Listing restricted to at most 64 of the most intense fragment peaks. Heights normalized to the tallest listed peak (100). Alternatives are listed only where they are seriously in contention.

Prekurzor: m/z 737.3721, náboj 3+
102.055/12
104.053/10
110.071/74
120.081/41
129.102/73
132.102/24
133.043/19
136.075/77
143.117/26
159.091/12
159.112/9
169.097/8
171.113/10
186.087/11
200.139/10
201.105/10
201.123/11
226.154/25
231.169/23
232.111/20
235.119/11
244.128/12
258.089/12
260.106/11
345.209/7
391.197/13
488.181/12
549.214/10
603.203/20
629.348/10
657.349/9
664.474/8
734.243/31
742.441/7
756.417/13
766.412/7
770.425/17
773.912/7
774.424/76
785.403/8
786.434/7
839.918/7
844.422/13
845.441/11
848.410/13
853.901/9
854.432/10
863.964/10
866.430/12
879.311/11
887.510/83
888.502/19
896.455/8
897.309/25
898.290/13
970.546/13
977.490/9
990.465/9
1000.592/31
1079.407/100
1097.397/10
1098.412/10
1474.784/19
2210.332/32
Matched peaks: y1 at 132.10; y2 at 231.17; y3 at 391.20; y6 at 774.42; y7 at 887.51; y8 at 1000.59; b6 at 734.24; b7 at 897.31; b14²⁺ at 853.90; b16²⁺ at 990.47; b9-H2O at 1079.41; a2 at 201.11; int LS at 201.12; int C[Carbamidomethyl]V-CO at 232.11; int PC[Carbamidomethyl] at 258.09; int C[Carbamidomethyl]V at 260.11; int PC[Carbamidomethyl]TE at 488.18; int PC[Carbamidomethyl]TED at 603.20; imm(E) at 102.06; imm(M) at 104.05; imm(C(cam)) at 133.04; imm(Y) at 136.08
Suggested sequence: MPC[Carbamidomethyl]TEDYLSLILNRLC[Carbamidomethyl]VL (very strong)
Modifications: carbamidomethylation on C3 and carbamidomethylation on C16 | Formula: C96H160N24O29S3 | Calculated monoisotopic mass: 2209.0945 Da | Precursor error: -0.0 ppm | Share of listed intensity explained: 49% | Taxon: Bos taurus | Neutral mass: 2209.094 Da | Residues whose order the peaks leave open: M1-D6, L8-L10, N13-R14

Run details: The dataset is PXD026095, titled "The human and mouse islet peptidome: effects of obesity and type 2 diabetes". The study covers Homo sapiens and Mus musculus. No protease was added before measurement. For these measurements the instrument was Q Exactive.